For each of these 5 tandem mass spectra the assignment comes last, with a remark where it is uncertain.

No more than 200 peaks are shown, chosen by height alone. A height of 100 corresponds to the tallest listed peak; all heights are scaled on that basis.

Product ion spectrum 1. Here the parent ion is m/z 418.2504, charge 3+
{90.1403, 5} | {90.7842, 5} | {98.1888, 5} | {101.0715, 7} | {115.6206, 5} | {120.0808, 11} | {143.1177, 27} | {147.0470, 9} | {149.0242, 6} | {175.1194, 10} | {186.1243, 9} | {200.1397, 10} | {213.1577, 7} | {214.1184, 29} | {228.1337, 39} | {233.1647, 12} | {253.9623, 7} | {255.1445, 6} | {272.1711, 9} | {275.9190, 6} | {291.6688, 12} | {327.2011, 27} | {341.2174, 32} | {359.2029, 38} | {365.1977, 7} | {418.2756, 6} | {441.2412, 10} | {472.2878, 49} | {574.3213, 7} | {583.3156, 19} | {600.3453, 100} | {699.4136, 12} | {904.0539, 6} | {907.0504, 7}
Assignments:
* 175.12 = y1+ +R
* 272.17 = y2+ +P
* 359.20 = y3+ +S
* 472.29 = y4+ +I
* 600.35 = y5+ +Q
* 699.41 = y6+ +V
* 214.12 = b2+ +(+43.01)-GI
* 327.20 = b3+ +L
* 441.24 = b4+ +N
* 255.14 = y2-NH3+
* 228.13 = y4-NH3++
* 583.32 = y5-NH3+
* 291.67 = y5-H2O++
* 186.12 = a2+
* 213.16 = internal LV
* 341.22 = internal ILN
* 101.07 = imm(Q)
Possible identities:
#1 (+43.01)-GILNLVQISPR (85%)
Intensity explained: 74%
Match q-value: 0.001
Protein match: Vitellogenin (NEMVEDRAFT_v1g205229, A7S177)
Protein's organism: Nematostella vectensis
Order not shown by the fragments: G1-I2

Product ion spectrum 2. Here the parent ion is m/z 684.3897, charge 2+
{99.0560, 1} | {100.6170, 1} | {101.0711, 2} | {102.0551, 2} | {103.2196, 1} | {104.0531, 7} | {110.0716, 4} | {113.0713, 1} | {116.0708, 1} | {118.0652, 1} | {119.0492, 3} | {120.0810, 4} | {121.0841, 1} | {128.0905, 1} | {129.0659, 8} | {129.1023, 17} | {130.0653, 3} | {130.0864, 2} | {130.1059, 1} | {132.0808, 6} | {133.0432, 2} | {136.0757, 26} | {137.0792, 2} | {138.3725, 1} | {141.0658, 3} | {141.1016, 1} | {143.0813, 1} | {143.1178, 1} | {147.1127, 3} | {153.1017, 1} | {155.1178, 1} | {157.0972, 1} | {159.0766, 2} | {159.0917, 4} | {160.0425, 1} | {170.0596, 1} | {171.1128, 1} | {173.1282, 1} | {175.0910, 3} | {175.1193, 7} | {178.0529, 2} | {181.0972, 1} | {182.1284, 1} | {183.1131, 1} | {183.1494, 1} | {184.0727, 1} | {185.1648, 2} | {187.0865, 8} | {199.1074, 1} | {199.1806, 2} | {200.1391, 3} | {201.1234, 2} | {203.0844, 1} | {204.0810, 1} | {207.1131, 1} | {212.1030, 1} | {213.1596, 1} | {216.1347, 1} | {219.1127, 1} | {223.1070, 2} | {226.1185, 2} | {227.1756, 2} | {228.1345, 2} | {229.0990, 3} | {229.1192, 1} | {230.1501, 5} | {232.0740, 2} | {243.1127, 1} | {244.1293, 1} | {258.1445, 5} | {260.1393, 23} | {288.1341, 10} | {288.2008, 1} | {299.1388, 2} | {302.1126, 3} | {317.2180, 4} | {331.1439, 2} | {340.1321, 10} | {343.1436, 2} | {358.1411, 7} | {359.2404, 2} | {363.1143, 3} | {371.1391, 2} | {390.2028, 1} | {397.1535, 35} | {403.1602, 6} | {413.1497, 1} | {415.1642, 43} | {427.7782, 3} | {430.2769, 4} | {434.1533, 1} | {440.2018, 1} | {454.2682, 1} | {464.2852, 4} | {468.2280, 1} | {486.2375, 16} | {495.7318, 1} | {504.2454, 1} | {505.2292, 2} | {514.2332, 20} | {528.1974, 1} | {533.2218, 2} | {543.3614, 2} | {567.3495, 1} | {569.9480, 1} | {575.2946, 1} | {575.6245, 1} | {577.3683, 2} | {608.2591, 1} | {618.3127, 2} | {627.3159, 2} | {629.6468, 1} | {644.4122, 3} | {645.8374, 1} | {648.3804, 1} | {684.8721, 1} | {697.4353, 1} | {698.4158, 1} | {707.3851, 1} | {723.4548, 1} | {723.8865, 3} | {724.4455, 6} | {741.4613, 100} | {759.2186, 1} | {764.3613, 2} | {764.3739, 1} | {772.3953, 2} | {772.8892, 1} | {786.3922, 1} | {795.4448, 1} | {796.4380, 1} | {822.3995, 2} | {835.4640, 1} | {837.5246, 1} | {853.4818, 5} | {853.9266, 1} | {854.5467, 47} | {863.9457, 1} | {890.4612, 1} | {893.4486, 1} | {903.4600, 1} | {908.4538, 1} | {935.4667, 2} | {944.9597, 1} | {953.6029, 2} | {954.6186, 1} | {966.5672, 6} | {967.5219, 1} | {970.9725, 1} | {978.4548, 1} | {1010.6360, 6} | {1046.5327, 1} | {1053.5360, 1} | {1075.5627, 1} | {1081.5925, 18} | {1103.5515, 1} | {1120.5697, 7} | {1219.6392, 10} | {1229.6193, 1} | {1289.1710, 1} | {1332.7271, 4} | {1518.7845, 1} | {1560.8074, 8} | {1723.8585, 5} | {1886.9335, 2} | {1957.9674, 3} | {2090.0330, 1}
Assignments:
* 175.12 = y1+ +R
* 288.20 = y2+ +L
* 359.24 = y3+ +A
* 430.28 = y4+ +A
* 543.36 = y5+ +L
* 644.41 = y6+ +T
* 741.46 = y7+ +P
* 854.55 = y8+ +L
* 427.78 = y8++
* 1010.64 = y10+ +GV
* 358.14 = b3+ +C(+39.99)IT
* 415.16 = b4+ +G
* 514.23 = b5+ +V
* 627.32 = b6+ +L
* 723.45 = y7-H2O+
* 837.52 = y8-NH3+
* 340.13 = b3-H2O+
* 397.15 = b4-H2O+
* 229.10 = a2+
* 486.24 = a5+
* 129.10 = internal GV-CO
* 141.07 = internal TG-H2O
* 143.08 = internal AA
* 157.10 = internal GV
* 159.08 = internal TG
* 171.11 = internal PT-CO
* 181.10 = internal PT-H2O
* 185.16 = internal VL-CO
* 199.11 = internal PT
* 213.16 = internal VL
* 258.14 = internal TGV
* 454.27 = internal PTLAA
* 567.35 = internal PTLAAL
* 130.11 = internal GV-CO iso1
Possible identities:
#1 C(+39.99)ITGVLPTLAALR (70%)

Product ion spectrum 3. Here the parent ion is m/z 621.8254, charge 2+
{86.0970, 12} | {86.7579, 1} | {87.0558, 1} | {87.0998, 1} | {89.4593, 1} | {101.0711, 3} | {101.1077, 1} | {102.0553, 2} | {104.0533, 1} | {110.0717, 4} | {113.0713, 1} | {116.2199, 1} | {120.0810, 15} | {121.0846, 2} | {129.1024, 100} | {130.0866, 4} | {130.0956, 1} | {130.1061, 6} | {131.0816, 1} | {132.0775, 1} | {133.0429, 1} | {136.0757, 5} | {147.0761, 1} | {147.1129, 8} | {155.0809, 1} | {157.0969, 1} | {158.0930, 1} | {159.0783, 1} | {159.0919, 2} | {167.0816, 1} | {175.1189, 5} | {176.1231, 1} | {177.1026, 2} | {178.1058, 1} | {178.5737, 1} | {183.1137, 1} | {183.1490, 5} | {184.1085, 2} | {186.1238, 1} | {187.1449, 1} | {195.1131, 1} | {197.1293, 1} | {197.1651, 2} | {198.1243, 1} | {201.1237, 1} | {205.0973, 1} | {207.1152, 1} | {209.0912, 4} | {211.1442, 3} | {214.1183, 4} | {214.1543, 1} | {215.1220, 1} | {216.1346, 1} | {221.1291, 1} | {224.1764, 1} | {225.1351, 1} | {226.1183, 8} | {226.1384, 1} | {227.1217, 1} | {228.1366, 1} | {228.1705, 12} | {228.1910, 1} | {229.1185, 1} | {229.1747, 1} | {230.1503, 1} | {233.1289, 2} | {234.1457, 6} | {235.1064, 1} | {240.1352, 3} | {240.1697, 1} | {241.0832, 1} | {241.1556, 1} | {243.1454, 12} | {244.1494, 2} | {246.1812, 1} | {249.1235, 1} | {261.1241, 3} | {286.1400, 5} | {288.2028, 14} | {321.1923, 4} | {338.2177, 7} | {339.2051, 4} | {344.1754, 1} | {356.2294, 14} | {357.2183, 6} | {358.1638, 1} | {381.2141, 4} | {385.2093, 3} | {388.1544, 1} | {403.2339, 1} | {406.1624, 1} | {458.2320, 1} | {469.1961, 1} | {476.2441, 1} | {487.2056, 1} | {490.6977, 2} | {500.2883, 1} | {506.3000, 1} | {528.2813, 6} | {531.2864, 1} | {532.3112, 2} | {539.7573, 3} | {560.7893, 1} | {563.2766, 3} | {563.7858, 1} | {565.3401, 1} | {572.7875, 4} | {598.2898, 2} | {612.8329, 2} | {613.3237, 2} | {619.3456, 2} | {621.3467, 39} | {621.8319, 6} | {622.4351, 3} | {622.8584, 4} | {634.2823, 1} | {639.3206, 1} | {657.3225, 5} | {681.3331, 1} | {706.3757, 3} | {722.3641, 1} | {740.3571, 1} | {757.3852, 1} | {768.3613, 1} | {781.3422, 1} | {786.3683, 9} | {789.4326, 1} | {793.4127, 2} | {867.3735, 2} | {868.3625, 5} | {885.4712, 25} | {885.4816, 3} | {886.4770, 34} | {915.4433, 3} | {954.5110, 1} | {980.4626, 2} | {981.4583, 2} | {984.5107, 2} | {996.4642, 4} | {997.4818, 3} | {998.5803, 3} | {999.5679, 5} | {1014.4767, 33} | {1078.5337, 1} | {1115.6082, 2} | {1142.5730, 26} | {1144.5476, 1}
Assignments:
* 147.11 = y1+ +K
* 234.15 = y2+ +S
* 381.21 = y3+ +F
* 528.28 = y4+ +F
* 657.32 = y5+ +E
* 786.37 = y6+ +E
* 1014.48 = y8+ +EV
* 1142.57 = y9+ +K
* 228.17 = b2+ +VK
* 129.10 = y1-H2O+
* 130.09 = y1-NH3+
* 216.13 = y2-H2O+
* 639.32 = y5-H2O+
* 768.36 = y6-H2O+
* 996.46 = y8-H2O+
* 563.28 = y9-NH3++
* 211.14 = b2-NH3+
* 339.21 = b3-H2O+
* 539.76 = b9-NH3++
* 358.16 = internal EVE
* 406.16 = internal EEF
* 487.21 = internal EVEE
* 101.11 = imm(K)
* 102.06 = imm(E)
* 120.08 = imm(F)
* 121.08 = imm(F) iso1
* 130.11 = y1-H2O+ iso1
* 229.17 = b2+ iso1
Possible identities:
#1 VKEVEEFFSK picked at isotope +1 (99%)
Intensity explained: 44%
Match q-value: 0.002
Protein match: Aminopeptidase (NEMVEDRAFT_v1g240852, A7RUV9)
Protein's organism: Nematostella vectensis
Order not shown by the fragments: E3-V4

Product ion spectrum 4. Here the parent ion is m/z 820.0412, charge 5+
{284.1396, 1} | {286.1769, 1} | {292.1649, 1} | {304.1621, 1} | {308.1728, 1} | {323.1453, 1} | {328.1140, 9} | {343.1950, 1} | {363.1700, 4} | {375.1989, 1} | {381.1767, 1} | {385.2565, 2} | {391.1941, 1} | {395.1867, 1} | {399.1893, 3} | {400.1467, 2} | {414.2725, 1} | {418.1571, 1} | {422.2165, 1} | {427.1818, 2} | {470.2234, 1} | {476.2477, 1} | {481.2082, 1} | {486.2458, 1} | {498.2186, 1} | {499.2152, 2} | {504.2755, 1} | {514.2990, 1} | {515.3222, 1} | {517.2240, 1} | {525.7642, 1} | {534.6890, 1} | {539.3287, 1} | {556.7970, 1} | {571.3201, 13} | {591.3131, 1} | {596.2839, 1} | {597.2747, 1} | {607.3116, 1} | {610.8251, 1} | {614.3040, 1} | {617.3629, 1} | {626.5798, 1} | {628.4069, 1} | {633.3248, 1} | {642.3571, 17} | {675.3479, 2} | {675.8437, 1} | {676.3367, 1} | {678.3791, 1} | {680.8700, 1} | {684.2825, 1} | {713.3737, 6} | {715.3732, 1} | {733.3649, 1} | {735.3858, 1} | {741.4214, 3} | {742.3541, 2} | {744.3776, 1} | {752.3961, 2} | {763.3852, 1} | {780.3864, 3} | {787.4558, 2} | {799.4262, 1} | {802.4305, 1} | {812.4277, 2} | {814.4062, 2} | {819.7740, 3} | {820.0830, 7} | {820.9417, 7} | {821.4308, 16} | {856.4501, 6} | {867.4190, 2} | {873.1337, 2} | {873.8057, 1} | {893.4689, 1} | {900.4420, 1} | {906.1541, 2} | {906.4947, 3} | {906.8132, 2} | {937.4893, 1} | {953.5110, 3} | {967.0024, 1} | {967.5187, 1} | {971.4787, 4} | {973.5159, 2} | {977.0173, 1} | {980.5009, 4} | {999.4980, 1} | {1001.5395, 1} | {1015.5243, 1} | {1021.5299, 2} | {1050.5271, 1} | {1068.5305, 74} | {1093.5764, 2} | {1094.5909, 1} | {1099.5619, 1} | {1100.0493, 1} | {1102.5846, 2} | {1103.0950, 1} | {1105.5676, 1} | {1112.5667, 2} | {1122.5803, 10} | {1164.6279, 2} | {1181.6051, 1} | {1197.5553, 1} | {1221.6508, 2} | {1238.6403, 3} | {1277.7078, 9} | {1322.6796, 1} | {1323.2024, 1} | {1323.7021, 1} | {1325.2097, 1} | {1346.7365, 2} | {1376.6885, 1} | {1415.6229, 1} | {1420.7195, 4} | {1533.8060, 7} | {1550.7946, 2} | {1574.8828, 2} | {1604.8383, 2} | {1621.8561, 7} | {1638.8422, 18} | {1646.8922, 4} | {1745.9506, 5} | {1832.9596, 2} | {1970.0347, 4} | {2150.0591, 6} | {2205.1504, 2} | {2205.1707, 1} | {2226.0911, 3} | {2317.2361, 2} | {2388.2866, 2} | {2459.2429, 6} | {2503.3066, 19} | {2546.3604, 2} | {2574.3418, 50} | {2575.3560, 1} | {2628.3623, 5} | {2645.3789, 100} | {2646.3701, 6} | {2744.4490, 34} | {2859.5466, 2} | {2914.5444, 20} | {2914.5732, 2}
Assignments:
* 385.26 = y3+ +LPR
* 514.30 = y4+ +E
* 571.32 = y5+ +G
* 642.36 = y6+ +A
* 741.42 = y7+ +V
* 856.45 = y8+ +D
* 971.48 = y9+ +D
* 1068.53 = y10+ +P
* 1181.61 = y11+ +I
* 591.31 = y11++
* 1238.64 = y12+ +G
* 292.16 = b2+ +YK
* 486.25 = b4+ +GH
* 614.30 = b5+ +Q
* 713.37 = b6+ +V
* 610.83 = b11++
* 675.35 = b12++ +E
* 1420.72 = b13+ +A
* 1533.81 = b14+ +L
* 1646.89 = b15+ +L
* 1745.95 = b16+ +V
* 1970.03 = b18+ +SH
* 1102.58 = b20++ +PH
* 735.39 = b20+++
* 2317.24 = b21+ +I
* 2388.29 = b22+ +A
* 2503.31 = b23+ +D
* 2574.34 = b24+ +A
* 2645.38 = b25+ +A
* 1323.20 = b25++
* 2744.45 = b26+ +V
* 2914.54 = b28+ +IG
* 1050.53 = y10-H2O+
* 525.76 = y10-H2O++
* 597.27 = b5-NH3+
* 977.02 = b18-NH3++
* 1093.58 = b20-H2O++
* 2628.36 = b25-NH3+
* 2546.36 = a24+
* 323.15 = internal GHQ
* 328.11 = internal PDD
* 422.22 = internal GHQV
* 427.18 = internal PDDV
* 498.22 = internal PDDVA
* 675.84 = b12++ iso1
* 1103.10 = b20++ iso1
* 1323.70 = b25++ iso1
* 2575.36 = b24+ iso1
* 2646.37 = b25+ iso1
Possible identities:
#1 YKGHQVPPAELEALLVSHPHIADAAVIGIPDDVAGELPR picked at isotope +1 (99%)
Intensity explained: 69%
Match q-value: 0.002
Protein match: Luciferin 4-monooxygenase (NEMVEDRAFT_v1g114506, A7SDT0)
Protein's organism: Nematostella vectensis
Order not shown by the fragments: Y1-K2, G3-H4, P7-L11, S17-H18, P19-H20, L37-R39

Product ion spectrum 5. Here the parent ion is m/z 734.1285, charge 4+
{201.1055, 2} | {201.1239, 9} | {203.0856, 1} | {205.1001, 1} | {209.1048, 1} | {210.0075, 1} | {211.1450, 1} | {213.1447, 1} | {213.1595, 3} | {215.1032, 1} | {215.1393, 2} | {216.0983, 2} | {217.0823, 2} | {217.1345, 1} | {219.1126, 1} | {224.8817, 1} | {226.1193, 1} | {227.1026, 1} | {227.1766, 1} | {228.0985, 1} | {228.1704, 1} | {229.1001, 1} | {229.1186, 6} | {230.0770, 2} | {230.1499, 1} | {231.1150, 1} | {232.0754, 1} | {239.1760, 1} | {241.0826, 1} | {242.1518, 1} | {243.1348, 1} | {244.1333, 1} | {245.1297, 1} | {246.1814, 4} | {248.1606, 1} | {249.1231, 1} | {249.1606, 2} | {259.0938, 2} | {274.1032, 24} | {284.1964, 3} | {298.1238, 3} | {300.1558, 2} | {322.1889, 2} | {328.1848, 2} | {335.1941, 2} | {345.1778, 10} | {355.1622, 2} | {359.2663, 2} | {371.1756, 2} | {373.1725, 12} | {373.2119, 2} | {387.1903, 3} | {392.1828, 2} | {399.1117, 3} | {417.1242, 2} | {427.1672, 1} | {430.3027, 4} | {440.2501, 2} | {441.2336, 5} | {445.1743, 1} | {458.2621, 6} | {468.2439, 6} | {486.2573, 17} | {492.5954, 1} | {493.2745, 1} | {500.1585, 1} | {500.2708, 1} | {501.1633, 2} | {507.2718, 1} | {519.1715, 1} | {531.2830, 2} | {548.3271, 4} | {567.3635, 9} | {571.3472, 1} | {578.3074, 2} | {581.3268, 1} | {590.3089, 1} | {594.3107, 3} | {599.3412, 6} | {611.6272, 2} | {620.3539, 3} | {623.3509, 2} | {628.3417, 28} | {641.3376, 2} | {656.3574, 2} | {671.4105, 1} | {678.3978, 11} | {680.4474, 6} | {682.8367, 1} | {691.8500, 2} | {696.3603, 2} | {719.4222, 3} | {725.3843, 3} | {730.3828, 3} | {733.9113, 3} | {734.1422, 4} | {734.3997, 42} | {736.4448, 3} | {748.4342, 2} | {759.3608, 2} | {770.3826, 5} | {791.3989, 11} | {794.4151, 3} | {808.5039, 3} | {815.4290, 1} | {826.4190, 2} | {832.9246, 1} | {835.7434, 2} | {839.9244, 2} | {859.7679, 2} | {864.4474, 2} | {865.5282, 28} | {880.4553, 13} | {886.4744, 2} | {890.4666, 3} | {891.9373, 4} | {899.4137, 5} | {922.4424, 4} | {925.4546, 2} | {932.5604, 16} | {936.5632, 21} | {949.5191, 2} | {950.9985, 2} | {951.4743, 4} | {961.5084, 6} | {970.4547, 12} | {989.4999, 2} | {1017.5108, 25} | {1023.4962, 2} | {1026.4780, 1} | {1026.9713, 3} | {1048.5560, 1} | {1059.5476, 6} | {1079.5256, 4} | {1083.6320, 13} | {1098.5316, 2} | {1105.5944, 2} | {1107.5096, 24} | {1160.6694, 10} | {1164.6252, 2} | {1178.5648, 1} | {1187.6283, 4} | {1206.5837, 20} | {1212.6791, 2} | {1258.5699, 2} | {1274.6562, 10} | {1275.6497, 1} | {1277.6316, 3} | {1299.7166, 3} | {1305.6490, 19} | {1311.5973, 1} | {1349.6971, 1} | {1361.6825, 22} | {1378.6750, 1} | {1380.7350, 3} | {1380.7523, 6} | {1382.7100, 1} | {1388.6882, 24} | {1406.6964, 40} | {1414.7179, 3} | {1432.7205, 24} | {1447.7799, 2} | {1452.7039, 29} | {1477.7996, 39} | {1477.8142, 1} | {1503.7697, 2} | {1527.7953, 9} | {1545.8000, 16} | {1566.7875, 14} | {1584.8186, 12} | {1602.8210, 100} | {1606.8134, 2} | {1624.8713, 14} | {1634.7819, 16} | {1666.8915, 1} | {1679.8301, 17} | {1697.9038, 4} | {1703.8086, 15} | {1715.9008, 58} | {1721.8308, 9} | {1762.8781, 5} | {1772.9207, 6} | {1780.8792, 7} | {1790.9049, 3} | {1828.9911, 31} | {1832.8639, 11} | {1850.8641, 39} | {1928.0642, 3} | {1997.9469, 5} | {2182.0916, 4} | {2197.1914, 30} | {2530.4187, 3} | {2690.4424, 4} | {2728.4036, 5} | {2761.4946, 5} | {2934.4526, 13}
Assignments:
* 246.18 = y2+ +VK
* 359.27 = y3+ +I
* 430.30 = y4+ +A
* 567.36 = y5+ +H
* 680.45 = y6+ +I
* 808.50 = y7+ +Q
* 865.53 = y8+ +G
* 936.56 = y9+ +A
* 1083.63 = y10+ +F
* 1212.68 = y11+ +E
* 1299.72 = y12+ +S
* 1527.80 = y14+ +PM
* 641.34 = b6+
* 770.38 = b7+ +E
* 899.41 = b8+ +E
* 970.45 = b9+ +A
* 1107.51 = b10+ +H
* 1206.58 = b11+ +V
* 1305.65 = b12+ +V
* 1406.70 = b13+ +T
* 1503.77 = b14+ +P
* 1634.78 = b15+ +M
* 1721.83 = b16+ +S
* 1850.86 = b17+ +E
* 1997.95 = b18+ +F
* 228.17 = y2-H2O+
* 229.10 = b2-H2O+
* 1388.69 = b13-H2O+
* 1703.81 = b16-H2O+
* 1832.86 = b17-H2O+
* 219.11 = a2+
* 1079.53 = a10+
* 284.20 = internal VLA
* 322.19 = internal IHA
* 445.17 = internal PMSE
Possible identities:
#1 M(+15.99)VE(-18.01)VLAEEAHVVTPMSEFAGQIHAIVK (35%)
#2 M(+15.99)VEVLAE(-18.01)EAHVVTPMSEFAGQIHAIVK (35%)
#3 M(+15.99)VEVLAEE(-18.01)AHVVTPMSEFAGQIHAIVK (20%)
Protein match: Vitellogenin (NEMVEDRAFT_v1g205229, A7S177)
Protein's organism: Nematostella vectensis

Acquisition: Species sampled: Nematostella vectensis. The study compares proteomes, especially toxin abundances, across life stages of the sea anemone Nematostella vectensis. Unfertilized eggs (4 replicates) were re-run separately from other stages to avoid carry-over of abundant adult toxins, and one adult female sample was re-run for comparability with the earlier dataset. Enzyme used for proteolysis: trypsin. Data acquired on Q Exactive. Multiply charged fragments may be listed at their singly charged m/z, since the data were charge-deconvoluted.